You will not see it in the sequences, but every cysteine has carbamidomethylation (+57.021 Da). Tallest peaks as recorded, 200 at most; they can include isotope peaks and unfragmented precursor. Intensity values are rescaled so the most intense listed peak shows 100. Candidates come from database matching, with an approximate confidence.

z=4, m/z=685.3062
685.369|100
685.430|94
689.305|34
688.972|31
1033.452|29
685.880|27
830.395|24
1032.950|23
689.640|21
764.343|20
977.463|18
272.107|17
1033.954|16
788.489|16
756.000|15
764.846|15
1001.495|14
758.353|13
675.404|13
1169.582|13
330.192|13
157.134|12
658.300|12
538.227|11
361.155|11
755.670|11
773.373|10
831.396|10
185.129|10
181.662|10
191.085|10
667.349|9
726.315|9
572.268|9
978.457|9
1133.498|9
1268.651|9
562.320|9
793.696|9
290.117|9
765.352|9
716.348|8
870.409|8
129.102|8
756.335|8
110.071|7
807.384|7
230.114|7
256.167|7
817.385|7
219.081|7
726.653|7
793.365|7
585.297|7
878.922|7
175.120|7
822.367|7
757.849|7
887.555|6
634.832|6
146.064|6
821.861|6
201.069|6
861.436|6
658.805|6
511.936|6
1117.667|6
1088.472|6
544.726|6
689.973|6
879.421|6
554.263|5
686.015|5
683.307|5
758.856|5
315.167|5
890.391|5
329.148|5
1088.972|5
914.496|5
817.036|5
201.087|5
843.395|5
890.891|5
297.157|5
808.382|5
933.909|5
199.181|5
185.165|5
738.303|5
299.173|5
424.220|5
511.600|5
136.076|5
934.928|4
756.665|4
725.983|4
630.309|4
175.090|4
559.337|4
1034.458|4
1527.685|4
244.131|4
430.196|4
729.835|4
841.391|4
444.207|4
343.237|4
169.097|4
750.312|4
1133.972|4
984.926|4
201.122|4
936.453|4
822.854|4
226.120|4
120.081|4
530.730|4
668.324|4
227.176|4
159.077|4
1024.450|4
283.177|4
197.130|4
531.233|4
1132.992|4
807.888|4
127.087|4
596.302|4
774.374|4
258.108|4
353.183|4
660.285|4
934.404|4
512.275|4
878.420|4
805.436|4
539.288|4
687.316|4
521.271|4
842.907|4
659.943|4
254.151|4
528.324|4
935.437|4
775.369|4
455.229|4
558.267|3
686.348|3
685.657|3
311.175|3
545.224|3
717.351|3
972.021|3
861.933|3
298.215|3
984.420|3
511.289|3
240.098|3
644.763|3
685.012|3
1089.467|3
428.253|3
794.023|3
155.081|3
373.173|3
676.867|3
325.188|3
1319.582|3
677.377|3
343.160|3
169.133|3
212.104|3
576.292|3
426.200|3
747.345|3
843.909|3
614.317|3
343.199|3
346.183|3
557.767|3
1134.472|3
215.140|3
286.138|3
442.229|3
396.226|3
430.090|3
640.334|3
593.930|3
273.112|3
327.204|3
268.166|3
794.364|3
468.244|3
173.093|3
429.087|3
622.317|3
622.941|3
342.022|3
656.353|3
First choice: MSAAIAEPTSHDPDSGGHFGGPSGWGGR
Certainty: almost certain, 99%
Runners-up: -
Modified residues: none | Formula: C116H168N36O40S | Calculated monoisotopic mass: 2737.1939 Da | Mass error: +0.6 ppm | Explained intensity: 39% | Bonds covered: 17 of 27 | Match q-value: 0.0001 | From protein: Tryptophan synthase beta chain (trpB, P9WFX9) | Position in protein: 12-39 | Order not fixed by the main ion series: M1-S2, A6-E7, P13-D14, S15-G17, P22-G27
Peak assignments:
689.305  y21+++ iso1
688.972  y21+++
1033.452  y21++ iso1
830.395  y9
1032.950  y21++
689.640  y21+++ iso2
764.343  y16++
977.463  y10
272.107  b3-H2O
1033.954  y21++ iso2
756.000  y23+++ iso1
764.846  y16++ iso1
658.300  y14++
538.227  internal PTSHD
361.155  b4
755.670  y23+++
773.373  y8
831.396  y9 iso1
191.085  a2
1133.498  y23++ iso1
793.696  y24+++ iso1
290.117  b3
765.352  y16++ iso2
716.348  y7
756.335  y23+++ iso2
110.071  imm. H
230.114  internal SAA
256.167  internal AAI
219.081  b2
793.365  y24+++
175.120  y1
822.367  y17++ iso1
821.861  y17++
201.069  b2-H2O
658.805  y14++ iso1
1088.472  y22-H2O++
689.973  y21+++ iso3
890.391  y18++
1088.972  y22-H2O++ iso1
817.036  y25+++
890.891  y18++ iso1
933.909  y19++
756.665  y23+++ iso3
1034.458  y21++ iso3
1527.685  y16
984.926  y20++ iso1
120.081  imm. F
1024.450  y21-NH3++
1132.992  y23++
774.374  y8 iso1
934.404  y19++ iso1
558.267  y11++ iso1
717.351  y7 iso1
984.420  y20++
1089.467  y22-H2O++ iso2
794.023  y24+++ iso2
212.104  internal GGP
343.199  internal SAAI
557.767  y11++
593.930  y18+++
273.112  b3-H2O iso1
327.204  internal AAIA
794.364  y24+++ iso3
622.941  y19+++

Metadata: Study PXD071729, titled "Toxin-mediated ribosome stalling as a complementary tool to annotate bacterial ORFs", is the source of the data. The biological source of the sample is Mycobacterium tuberculosis H37Rv. Digested with trypsin. Measured on Orbitrap Eclipse.